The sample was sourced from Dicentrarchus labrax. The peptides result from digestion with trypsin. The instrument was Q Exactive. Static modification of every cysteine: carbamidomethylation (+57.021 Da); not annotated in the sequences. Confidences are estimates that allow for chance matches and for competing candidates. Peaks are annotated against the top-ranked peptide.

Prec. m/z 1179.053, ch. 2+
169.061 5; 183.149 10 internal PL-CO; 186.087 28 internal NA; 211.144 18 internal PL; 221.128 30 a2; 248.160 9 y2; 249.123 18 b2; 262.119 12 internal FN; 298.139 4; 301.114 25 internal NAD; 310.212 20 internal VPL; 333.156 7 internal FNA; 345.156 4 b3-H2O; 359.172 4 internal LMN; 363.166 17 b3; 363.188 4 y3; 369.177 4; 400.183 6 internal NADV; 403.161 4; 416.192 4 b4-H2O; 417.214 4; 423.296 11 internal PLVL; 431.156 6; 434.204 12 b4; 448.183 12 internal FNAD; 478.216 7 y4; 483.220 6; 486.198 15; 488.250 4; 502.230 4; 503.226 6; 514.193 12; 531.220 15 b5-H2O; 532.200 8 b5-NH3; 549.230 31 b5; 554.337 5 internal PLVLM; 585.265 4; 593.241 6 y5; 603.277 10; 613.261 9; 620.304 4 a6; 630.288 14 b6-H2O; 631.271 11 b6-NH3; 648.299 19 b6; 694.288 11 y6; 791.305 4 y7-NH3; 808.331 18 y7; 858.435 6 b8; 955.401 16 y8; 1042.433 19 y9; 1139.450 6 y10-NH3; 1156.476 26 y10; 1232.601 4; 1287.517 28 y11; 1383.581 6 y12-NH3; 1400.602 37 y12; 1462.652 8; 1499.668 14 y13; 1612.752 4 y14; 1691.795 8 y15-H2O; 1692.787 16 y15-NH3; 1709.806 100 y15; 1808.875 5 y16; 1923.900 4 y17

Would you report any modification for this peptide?
No, none.

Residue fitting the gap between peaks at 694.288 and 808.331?
That is a gap of 114.043, so it matches asparagine (N) (residue mass 114.043).

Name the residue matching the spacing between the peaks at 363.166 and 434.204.
With a residue mass of 71.037, alanine (A) matches the gap of 71.038.

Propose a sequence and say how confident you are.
{"TFNADVPLVLMNSFNTDDDTK": "99%"}

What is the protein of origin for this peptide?
UTP--glucose-1-phosphate uridylyltransferase (LOC127355046, A0A8C4E224), residues 153 to 173.

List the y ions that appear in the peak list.
y2, y3, y4, y5, y6, y7, y8, y9, y10, y11, y12, y13, y14, y15, y16 and y17.